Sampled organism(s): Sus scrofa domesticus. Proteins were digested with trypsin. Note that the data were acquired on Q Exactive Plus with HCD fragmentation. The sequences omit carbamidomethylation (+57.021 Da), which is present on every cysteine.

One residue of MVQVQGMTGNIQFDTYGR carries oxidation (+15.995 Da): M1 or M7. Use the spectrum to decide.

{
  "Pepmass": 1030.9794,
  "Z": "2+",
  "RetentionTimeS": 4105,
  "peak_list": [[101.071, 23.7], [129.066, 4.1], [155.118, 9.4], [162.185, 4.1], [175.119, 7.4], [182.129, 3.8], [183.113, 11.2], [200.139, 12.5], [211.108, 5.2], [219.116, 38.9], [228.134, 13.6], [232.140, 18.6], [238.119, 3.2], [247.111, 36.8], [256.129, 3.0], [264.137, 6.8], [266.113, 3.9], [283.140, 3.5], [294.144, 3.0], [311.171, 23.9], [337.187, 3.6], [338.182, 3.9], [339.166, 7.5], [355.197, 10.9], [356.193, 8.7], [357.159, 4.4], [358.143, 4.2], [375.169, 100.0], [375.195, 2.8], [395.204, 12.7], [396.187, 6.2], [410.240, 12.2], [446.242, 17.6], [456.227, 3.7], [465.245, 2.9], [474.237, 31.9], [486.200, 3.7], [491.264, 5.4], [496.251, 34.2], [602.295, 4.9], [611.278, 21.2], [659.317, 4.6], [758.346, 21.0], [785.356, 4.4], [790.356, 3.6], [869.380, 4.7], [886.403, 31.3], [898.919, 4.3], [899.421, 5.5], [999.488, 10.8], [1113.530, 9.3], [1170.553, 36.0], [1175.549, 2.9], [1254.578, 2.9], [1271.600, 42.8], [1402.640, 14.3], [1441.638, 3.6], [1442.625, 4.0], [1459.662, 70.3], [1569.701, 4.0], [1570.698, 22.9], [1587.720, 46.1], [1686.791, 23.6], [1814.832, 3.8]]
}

Answer: M1 (M[Oxidation]VQVQGMTGNIQFDTYGR). The modification must be on M1, not on M7, to fit b3+ at 375.169, y13+ at 1459.662 and y14+ at 1587.720.

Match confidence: 0.99
Peak identities:
m/z 101.071: immonium Q
m/z 175.119: y1+
m/z 183.113: b2-CH4SO+
m/z 200.139: int(VQ-CO)
m/z 219.116: a2+
m/z 228.134: int(VQ)
m/z 232.140: y2+
m/z 247.111: b2+
m/z 311.171: b3-CH4SO+
m/z 356.193: int(QVQ)
m/z 357.159: b3-H2O+
m/z 358.143: b3-NH3+
m/z 375.169: b3+
m/z 395.204: y3+
m/z 410.240: b4-CH4SO+
m/z 446.242: a4+
m/z 456.227: b4-H2O+
m/z 474.237: b4+
m/z 496.251: y4+
m/z 602.295: b5+
m/z 611.278: y5+
m/z 659.317: b6+
m/z 758.346: y6+
m/z 785.356: y14-H2O++
m/z 790.356: b7+
m/z 869.380: y7-NH3+
m/z 886.403: y7+
m/z 898.919: y16-H2O++
m/z 899.421: y16-NH3++
m/z 999.488: y8+
m/z 1113.530: y9+
m/z 1170.553: y10+
m/z 1175.549: b11+
m/z 1254.578: y11-NH3+
m/z 1271.600: y11+
m/z 1402.640: y12+
m/z 1442.625: y13-NH3+
m/z 1459.662: y13+
m/z 1569.701: y14-H2O+
m/z 1570.698: y14-NH3+
m/z 1587.720: y14+
m/z 1686.791: y15+
m/z 1814.832: y16+